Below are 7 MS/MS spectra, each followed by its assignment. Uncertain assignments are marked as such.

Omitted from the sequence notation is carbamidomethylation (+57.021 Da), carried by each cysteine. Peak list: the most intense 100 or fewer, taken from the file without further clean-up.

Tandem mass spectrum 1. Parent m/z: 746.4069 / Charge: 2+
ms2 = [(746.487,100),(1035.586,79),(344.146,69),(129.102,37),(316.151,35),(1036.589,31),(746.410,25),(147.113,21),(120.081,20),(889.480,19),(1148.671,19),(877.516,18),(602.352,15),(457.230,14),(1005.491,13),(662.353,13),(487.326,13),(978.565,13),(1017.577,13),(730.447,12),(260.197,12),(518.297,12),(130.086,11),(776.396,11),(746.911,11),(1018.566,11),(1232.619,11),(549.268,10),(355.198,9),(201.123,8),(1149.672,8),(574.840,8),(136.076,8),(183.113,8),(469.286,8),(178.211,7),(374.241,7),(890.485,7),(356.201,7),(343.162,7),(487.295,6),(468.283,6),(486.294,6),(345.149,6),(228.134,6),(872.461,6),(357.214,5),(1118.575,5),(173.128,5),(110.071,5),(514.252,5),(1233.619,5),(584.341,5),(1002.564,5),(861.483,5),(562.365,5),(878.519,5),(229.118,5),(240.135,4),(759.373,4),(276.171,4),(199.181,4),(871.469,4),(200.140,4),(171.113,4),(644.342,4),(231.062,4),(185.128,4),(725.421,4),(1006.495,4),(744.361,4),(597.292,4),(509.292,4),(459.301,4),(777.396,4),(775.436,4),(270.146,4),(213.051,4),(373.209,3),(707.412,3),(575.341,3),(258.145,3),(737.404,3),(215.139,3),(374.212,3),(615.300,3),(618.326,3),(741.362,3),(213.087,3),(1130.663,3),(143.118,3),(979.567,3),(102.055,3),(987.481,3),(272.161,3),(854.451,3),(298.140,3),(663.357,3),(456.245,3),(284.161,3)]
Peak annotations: no assignments
Match: no reliable match

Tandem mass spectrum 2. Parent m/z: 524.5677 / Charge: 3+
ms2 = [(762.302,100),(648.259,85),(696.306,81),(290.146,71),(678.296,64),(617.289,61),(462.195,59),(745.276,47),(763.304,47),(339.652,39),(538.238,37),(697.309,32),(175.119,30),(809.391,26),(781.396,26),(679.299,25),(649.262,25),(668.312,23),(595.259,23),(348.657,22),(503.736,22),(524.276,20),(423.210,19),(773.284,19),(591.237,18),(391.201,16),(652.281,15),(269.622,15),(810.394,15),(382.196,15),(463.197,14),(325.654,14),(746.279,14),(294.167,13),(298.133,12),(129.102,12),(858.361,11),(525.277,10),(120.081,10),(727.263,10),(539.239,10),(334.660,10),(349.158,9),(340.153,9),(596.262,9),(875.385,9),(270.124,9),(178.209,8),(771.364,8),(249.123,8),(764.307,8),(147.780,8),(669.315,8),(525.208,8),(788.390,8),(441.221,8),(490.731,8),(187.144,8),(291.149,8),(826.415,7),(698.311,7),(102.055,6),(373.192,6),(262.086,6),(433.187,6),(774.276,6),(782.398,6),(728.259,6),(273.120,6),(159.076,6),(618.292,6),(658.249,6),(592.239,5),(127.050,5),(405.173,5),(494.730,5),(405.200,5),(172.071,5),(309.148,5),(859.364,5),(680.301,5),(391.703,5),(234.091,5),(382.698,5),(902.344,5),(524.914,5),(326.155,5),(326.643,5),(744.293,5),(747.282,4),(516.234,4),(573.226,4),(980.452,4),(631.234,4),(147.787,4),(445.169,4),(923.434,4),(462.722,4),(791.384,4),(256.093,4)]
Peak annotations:
* 102.055 = imm(E)
* 159.076 = internal GT
* 172.071 = internal NG
* 175.119 = y1
* 269.622 = b4 2+
* 270.124 = b4 2+ 13C
* 273.120 = y2-NH3
* 290.146 = y2
* 291.149 = y2 13C
* 294.167 = b2
* 298.133 = b5 2+
* 339.652 = b6-H2O 2+
* 340.153 = b6-H2O 2+ 13C
* 348.657 = b6 2+
* 349.158 = b6 2+ 13C
* 405.173 = y3
* 405.200 = b7 2+
* 423.210 = b3
* 445.169 = y4-NH3
* 462.195 = y4
* 463.197 = y4 13C
* 490.731 = b9 2+
* 538.238 = b4
* 539.239 = b4 13C
* 573.226 = y5-H2O
* 591.237 = y5
* 592.239 = y5 13C
* 595.259 = b5
* 596.262 = b5 13C
* 631.234 = y6-NH3
* 648.259 = y6
* 649.262 = y6 13C
* 668.312 = a6
* 669.315 = a6 13C
* 678.296 = b6-H2O
* 679.299 = b6-H2O 13C
* 680.301 = b6-H2O 13C2
* 696.306 = b6
* 697.309 = b6 13C
* 698.311 = b6 13C2
* 744.293 = y7-H2O
* 745.276 = y7-NH3
* 746.279 = y7-NH3 13C
* 747.282 = y7-NH3 13C2
* 762.302 = y7
* 763.304 = y7 13C
* 764.307 = y7 13C2
* 781.396 = a7
* 782.398 = a7 13C
* 791.384 = b7-H2O
* 809.391 = b7
* 810.394 = b7 13C
* 858.361 = y8-NH3
* 859.364 = y8-NH3 13C
* 875.385 = y8
* 923.434 = b8
* 980.452 = b9
Match: RHEN[Deamidated]GTINGEGDDR at M+1
Probability: 99%
PTMs: deamidation on N4; Order not fixed by the main ion series: R1-H2

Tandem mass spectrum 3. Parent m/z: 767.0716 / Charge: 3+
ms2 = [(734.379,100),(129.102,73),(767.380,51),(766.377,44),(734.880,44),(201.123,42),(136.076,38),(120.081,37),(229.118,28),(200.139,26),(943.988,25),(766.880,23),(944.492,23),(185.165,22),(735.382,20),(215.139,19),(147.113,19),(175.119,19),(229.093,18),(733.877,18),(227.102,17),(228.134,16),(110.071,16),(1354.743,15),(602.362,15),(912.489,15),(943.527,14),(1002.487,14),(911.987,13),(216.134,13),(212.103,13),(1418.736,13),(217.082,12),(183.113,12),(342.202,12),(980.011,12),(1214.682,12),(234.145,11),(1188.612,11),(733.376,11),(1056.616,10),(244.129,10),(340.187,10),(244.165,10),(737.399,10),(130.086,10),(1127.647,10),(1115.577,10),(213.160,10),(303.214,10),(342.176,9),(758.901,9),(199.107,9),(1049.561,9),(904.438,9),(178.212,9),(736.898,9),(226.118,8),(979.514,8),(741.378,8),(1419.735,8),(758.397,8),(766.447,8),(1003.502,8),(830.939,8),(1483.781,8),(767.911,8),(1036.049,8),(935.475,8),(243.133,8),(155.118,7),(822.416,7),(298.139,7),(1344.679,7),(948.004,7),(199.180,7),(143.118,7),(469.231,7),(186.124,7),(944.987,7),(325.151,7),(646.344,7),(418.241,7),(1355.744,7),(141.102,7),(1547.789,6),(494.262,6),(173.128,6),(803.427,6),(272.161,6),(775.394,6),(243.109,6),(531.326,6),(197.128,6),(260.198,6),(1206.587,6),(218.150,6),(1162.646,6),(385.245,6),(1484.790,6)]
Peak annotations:
* 129.102 = y1-H2O
* 130.086 = y1-NH3
* 147.113 = y1
* 201.123 = a2
* 229.118 = b2
* 272.161 = internal SAL
* 298.139 = internal APE
* 303.214 = y2
* 340.187 = internal PEL
* 342.176 = internal NQV
* 342.202 = b3
* 418.241 = y3
* 469.231 = internal PELE
* 531.326 = y4
* 602.362 = y5
* 822.416 = y15-NH3 2+
* 830.939 = y15 2+
* 911.987 = y17-CH4SO 2+
* 912.489 = y17-CH4SO 2+ 13C
* 935.475 = y17-NH3 2+
* 943.527 = y8
* 943.988 = y17 2+
* 944.492 = y17 2+ 13C
* 944.987 = y17 2+ 13C2
* 979.514 = y18 2+
* 980.011 = y18 2+ 13C
* 1036.049 = y19 2+
* 1056.616 = y9
* 1127.647 = y10
* 1214.682 = y11
* 1354.743 = y13-CH4SO
* 1355.744 = y13-CH4SO 13C
* 1418.736 = y13
* 1419.735 = y13 13C
* 1483.781 = y14-CH4SO
* 1484.790 = y14-CH4SO 13C
* 1547.789 = y14
Match: N[Deamidated]IIAPELEGM[Oxidation]SALNQVAIDRK
Probability: 95%
PTMs: deamidation on N1 and oxidation on M10; Precursor mass error: +1.7 ppm; Order not fixed by the main ion series: N1-I2, P5-E6, G9-M10, N14-V16

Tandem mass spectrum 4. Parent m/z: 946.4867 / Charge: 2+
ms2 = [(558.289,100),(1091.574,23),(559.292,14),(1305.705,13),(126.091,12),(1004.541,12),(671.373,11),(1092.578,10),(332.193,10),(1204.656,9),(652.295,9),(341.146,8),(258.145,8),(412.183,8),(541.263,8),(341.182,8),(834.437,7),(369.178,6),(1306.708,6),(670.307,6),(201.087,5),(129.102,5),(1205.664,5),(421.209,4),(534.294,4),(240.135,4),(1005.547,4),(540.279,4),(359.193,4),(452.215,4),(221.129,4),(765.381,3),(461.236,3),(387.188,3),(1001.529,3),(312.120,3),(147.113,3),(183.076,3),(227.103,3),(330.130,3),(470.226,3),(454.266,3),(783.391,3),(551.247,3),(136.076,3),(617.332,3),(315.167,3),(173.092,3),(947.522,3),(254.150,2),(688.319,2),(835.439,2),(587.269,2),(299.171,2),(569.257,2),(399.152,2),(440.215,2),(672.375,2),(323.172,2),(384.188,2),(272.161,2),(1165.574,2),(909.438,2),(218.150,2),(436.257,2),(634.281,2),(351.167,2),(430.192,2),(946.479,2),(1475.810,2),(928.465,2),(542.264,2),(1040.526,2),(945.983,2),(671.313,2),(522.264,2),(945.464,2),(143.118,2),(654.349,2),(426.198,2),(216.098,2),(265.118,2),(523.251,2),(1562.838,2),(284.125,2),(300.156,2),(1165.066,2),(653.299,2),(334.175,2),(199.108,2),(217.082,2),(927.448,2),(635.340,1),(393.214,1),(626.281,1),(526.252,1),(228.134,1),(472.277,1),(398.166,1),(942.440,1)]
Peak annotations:
* 126.091 = imm(K(ac)-NH3)
* 129.102 = y1-H2O
* 136.076 = imm(Y)
* 143.118 = imm(K(ac))
* 147.113 = y1
* 173.092 = a2
* 183.076 = b2-H2O
* 199.108 = internal PE-CO
* 201.087 = b2
* 217.082 = internal ES
* 218.150 = y2
* 227.103 = internal PE
* 240.135 = internal SK[Acetyl]-H2O
* 254.150 = internal K[Acetyl]T-H2O
* 258.145 = internal SK[Acetyl]
* 272.161 = internal K[Acetyl]T
* 312.120 = b3-H2O
* 315.167 = y3-NH3
* 330.130 = b3
* 332.193 = y3
* 334.175 = internal GLY
* 341.146 = internal PEN
* 341.182 = internal SK[Acetyl]T-H2O
* 359.193 = internal SK[Acetyl]T
* 369.178 = internal ESK[Acetyl]-H2O
* 387.188 = internal ESK[Acetyl]
* 399.152 = b4-H2O
* 412.183 = internal PENA
* 421.209 = internal SGLY
* 461.236 = y4
* 472.277 = internal SK[Acetyl]TI
* 540.279 = y5-H2O
* 541.263 = y5-NH3
* 542.264 = y5-NH3 13C
* 558.289 = y5
* 559.292 = y5 13C
* 569.257 = b5-H2O
* 587.269 = b5
* 654.349 = y6-NH3
* 670.307 = b6-H2O
* 671.313 = b6-H2O 13C
* 671.373 = y6
* 672.375 = y6 13C
* 688.319 = b6
* 783.391 = b7-H2O
* 834.437 = y7
* 835.439 = y7 13C
* 927.448 = b9-H2O
* 928.465 = b9-H2O 13C
* 946.479 = parent 2+
* 1004.541 = y9
* 1005.547 = y9 13C
* 1040.526 = b10-H2O
* 1091.574 = y10
* 1092.578 = y10 13C
* 1204.656 = y11
* 1205.664 = y11 13C
* 1305.705 = y12
* 1306.708 = y12 13C
* 1475.810 = y13
* 1562.838 = y14
Match: EAESK[Acetyl]TISGLYIPENAK
Probability: 95%
PTMs: acetylation on K5; Precursor mass error: +0.7 ppm; Order not fixed by the main ion series: E1-A2, G9-L10

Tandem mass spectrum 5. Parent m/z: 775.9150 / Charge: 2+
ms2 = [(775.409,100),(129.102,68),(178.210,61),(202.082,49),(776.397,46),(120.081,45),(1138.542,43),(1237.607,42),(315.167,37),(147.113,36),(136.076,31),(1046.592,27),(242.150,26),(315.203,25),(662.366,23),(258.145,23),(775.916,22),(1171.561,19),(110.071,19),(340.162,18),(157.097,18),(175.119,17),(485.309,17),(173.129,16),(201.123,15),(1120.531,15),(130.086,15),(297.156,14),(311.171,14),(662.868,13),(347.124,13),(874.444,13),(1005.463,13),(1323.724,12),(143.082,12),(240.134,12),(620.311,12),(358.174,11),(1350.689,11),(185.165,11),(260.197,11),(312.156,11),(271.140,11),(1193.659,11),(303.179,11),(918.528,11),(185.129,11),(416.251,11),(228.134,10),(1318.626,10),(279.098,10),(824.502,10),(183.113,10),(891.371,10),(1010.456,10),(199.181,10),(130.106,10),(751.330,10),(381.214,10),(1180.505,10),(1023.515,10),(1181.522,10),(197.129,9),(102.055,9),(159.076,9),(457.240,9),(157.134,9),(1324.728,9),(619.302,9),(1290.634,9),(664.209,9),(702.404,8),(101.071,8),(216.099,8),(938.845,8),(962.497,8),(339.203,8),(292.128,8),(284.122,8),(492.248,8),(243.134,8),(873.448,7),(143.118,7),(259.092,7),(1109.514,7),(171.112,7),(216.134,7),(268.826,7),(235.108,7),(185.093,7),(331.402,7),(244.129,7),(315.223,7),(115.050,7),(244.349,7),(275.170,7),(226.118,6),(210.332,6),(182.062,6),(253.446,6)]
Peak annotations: no assignments
Match: no confident match

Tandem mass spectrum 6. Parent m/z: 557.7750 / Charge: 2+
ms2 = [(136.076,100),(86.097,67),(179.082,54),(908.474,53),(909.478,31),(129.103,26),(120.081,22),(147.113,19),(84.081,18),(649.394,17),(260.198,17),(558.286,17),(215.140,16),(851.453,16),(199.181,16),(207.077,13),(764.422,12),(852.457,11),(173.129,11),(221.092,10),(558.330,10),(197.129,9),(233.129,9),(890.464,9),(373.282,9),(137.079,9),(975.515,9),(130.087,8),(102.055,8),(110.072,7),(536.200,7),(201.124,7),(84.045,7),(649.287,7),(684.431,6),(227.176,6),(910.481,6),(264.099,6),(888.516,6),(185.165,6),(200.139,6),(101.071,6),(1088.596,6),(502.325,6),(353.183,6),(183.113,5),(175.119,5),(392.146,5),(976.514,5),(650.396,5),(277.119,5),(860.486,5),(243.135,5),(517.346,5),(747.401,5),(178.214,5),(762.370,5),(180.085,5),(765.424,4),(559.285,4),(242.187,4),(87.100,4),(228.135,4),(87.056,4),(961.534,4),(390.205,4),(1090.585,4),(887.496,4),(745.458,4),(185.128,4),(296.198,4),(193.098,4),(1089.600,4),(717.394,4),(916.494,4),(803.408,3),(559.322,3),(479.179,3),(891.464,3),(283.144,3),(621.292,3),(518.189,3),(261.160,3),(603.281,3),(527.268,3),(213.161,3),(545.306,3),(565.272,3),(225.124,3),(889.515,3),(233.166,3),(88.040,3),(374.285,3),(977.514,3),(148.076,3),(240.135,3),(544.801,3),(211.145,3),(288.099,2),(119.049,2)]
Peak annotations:
* 84.045 = imm(E-H2O)
* 84.081 = imm(K-NH3)
* 86.097 = imm(L/I)
* 87.100 = imm(L/I) 13C
* 88.040 = imm(D)
* 102.055 = imm(E)
* 120.081 = imm(F)
* 129.103 = y1-H2O
* 130.087 = y1-NH3
* 136.076 = imm(Y)
* 137.079 = imm(Y) 13C
* 147.113 = y1
* 199.181 = internal IL-CO
* 215.140 = internal EI-CO
* 225.124 = internal EI-H2O
* 227.176 = internal IL
* 242.187 = y2-H2O
* 243.135 = internal EI
* 260.198 = y2
* 277.119 = internal FE
* 373.282 = y3
* 374.285 = y3 13C
* 390.205 = internal FEI
* 392.146 = internal DFE
* 479.179 = internal SDFE
* 502.325 = y4
* 649.394 = y5
* 650.396 = y5 13C
* 747.401 = y6-NH3
* 764.422 = y6
* 765.424 = y6 13C
* 851.453 = y7
* 852.457 = y7 13C
* 890.464 = y8-H2O
* 891.464 = y8-H2O 13C
* 908.474 = y8
* 909.478 = y8 13C
* 910.481 = y8 13C2
Match: [Acetyl]-YGSDFEILK at M+1
Probability: 90%
PTMs: acetylation on the N-terminus; Order not fixed by the main ion series: none

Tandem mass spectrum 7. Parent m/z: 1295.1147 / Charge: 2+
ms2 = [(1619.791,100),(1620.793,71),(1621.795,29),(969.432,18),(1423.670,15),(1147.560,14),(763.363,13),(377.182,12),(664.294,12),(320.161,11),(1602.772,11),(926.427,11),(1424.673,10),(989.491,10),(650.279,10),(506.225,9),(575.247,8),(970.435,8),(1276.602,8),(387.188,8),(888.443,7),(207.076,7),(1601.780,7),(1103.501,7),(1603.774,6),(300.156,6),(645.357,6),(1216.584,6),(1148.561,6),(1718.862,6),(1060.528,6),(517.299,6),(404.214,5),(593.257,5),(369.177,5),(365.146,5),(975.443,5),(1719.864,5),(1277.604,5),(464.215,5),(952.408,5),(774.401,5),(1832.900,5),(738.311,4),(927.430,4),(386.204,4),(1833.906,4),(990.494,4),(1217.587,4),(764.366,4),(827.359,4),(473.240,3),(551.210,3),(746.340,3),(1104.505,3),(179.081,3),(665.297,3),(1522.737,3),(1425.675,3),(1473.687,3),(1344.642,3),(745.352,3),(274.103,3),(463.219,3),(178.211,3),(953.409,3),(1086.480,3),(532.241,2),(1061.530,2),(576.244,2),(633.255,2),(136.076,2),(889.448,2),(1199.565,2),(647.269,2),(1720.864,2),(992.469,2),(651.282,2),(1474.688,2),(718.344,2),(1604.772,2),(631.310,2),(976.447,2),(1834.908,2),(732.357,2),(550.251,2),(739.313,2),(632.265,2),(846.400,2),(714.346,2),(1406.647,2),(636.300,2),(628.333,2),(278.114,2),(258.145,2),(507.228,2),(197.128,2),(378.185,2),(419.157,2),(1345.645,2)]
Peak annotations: no assignments
Match: not identified

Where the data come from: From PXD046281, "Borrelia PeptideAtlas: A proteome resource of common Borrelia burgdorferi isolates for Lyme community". The sample is from Borreliella burgdorferi.